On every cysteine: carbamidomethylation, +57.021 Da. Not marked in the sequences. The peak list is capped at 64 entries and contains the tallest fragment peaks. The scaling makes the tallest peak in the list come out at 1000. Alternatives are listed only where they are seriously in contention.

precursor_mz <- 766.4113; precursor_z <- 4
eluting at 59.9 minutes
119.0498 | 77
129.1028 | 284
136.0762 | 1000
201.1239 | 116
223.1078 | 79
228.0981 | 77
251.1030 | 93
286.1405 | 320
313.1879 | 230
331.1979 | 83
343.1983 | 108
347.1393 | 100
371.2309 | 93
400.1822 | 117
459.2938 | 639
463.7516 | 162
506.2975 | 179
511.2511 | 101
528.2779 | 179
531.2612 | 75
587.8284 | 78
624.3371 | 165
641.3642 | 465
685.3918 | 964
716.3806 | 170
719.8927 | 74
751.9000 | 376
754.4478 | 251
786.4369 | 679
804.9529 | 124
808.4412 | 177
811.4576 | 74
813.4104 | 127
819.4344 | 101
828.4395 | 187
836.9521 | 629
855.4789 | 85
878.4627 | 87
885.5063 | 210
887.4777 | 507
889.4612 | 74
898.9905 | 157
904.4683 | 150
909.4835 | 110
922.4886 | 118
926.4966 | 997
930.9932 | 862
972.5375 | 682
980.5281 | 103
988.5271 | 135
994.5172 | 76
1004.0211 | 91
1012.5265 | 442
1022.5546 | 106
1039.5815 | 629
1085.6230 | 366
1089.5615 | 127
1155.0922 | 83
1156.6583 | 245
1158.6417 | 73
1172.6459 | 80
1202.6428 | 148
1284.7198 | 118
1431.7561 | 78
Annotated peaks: 129.1028 -> y1-H2O; 136.0762 -> Imm-Y; 201.1239 -> int. LS; 223.1078 -> int. YS-CO; 251.1030 -> int. YS; 286.1405 -> int. IGD; 313.1879 -> int. QAL; 343.1983 -> y6++; 347.1393 -> int. AM[+15.9949]Q; 371.2309 -> int. ALSV; 400.1822 -> int. DNGI; 459.2938 -> y4; 463.7516 -> b9++; 511.2511 -> b5-NH3; 528.2779 -> b5; 624.3371 -> b6-NH3; 641.3642 -> b6; 685.3918 -> y6; 716.3806 -> y13++; 751.9000 -> y14++; 754.4478 -> b7; 786.4369 -> y7; 804.9529 -> y16-CH4SO++; 808.4412 -> y15++; 828.4395 -> y16-NH3++; 836.9521 -> y16++; 855.4789 -> y17-CH4SO++; 885.5063 -> y8; 887.4777 -> y17++; 898.9905 -> y18-CH4SO++; 926.4966 -> b9; 930.9932 -> y18++; 972.5375 -> y9; 980.5281 -> y19-CH4SO++; 1012.5265 -> y19++; 1022.5546 -> b10-NH3; 1039.5815 -> b10; 1085.6230 -> y10; 1089.5615 -> b21++; 1155.0922 -> y22++; 1156.6583 -> y11; 1202.6428 -> b11; 1284.7198 -> y12; 1431.7561 -> y13
Proposed sequence: IKDNGIIGDIYSTGLAM[+15.9949]QALSVTPEPSKK, probability 99%
Mods: oxidation on M17
Molecular formula: C134H224N34O45S
Precursor mass error: +5.1 ppm
Explained intensity: 88%
Source protein: Cobalamin binding intrinsic factor (CBLIF, P27352)
Location: 214-242
Precursor neutral mass: 3061.616 Da

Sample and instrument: Biological source: Homo sapiens. Proteins were subjected to digestion with trypsin. Tandem mass spectra were obtained by HCD.